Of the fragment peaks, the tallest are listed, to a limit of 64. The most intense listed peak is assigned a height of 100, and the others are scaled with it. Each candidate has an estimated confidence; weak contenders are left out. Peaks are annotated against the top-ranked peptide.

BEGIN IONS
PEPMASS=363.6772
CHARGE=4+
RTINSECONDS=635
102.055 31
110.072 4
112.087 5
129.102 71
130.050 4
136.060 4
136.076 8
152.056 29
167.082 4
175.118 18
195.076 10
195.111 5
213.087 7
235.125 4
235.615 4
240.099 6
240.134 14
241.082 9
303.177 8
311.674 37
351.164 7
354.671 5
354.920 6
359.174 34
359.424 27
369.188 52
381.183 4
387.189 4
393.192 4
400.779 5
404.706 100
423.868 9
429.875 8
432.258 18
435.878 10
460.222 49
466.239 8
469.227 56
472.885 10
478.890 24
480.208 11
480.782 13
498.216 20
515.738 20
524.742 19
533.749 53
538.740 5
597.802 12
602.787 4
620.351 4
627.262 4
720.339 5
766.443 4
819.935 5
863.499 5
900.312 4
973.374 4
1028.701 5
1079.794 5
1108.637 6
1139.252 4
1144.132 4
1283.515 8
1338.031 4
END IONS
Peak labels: 404.706 = y6(2+), 469.227 = y7(2+), 533.749 = y8(2+), 369.188 = y5(2+), 460.222 = y7-H2O(2+), 311.674 = y4(2+), 359.174 = prec-H2O(4+), 102.055 = imm E, 359.424 = prec-NH3(4+), 498.216 = b4-NH3, 524.742 = y8-H2O(2+), 175.118 = y1, 597.802 = y9(2+), 241.082 = b2-NH3, 466.239 = y3, 136.076 = imm Y, 303.177 = y2, 240.099 = b2-H2O, 720.339 = y5-NH3, 112.087 = imm R-NH3, 627.262 = b5-NH3, 387.189 = int(EKE)
Matches:
- QEKEEADRYQR	99%
Modified residues: none
Theoretical neutral mass: 1450.6801 Da
Precursor neutral mass: 1450.680 Da

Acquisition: The sample comes from Homo sapiens. enzyme=trypsin. The fragmentation method was HCD.